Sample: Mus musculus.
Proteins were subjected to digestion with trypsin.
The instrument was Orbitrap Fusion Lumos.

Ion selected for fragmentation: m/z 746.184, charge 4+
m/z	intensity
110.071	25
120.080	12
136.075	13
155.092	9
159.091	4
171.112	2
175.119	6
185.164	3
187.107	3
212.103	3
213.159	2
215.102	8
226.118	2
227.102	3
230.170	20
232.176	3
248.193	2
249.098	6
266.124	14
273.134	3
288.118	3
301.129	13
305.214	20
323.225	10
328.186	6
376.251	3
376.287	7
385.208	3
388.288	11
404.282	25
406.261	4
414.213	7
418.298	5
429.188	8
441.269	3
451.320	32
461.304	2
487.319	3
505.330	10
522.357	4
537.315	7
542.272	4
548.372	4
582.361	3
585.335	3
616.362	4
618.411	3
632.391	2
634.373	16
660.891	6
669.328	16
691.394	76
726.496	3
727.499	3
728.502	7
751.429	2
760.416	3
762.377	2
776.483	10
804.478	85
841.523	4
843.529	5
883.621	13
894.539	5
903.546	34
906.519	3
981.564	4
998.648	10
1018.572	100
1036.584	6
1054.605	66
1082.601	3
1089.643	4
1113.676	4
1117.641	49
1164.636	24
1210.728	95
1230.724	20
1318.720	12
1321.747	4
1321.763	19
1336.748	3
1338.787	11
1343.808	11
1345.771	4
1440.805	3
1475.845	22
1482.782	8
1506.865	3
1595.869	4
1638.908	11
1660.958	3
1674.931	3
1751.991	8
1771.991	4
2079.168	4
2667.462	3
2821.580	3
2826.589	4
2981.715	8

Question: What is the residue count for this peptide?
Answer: 18 residues in total.

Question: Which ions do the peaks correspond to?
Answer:
451.320 y_1
883.621 y_2
998.648 y_3
1113.676 y_4
1210.728 y_5
1338.787 y_6
1475.845 y_7
1638.908 y_8
1751.991 y_9
2079.168 y_12
404.282 b_1
505.330 b_2
634.373 b_3
691.394 b_4
804.478 b_5
903.546 b_6
1018.572 b_7
1117.641 b_8
1230.724 b_9
1343.808 b_10
1506.865 b_11
1771.991 b_13
1321.763 y_6-NH3
660.891 y_6-H2O++
487.319 b_2-H2O
616.362 b_3-H2O
376.287 a_1
776.483 a_5
1089.643 a_8
2981.715 p
171.112 int(GL)
185.164 int(LV-CO)
187.107 int(VD-CO)
213.159 int(LV)
215.102 int(VD)
226.118 int(QP)
266.124 int(HQ)
273.134 int(YH-CO)
288.118 int(TEG)
301.129 int(YH)
328.186 int(LVD)
385.208 int(GLVD)
414.213 int(LYH)
429.188 int(YHQ)
441.269 int(DVIL)
542.272 int(LYHQ)
760.416 int(PDDK[TMTpro])
110.071 immonium H
136.075 immonium Y
305.214 whole tag

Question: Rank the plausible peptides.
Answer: [TMTpro]-VTEGLVDVILYHQPDDK[TMTpro]K[TMTpro] (0.99)

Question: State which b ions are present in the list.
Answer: b1, b2, b3, b4, b5, b6, b7, b8, b9, b10, b11 and b13.

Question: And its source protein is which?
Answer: Heterogeneous nuclear ribonucleoprotein Q (Hnrnpr, Q8VHM5), residues 269 to 286.

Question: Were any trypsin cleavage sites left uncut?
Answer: Yes, 1; the enzyme did not cut after K17.

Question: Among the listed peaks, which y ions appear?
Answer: y1, y2, y3, y4, y5, y6, y7, y8, y9 and y12.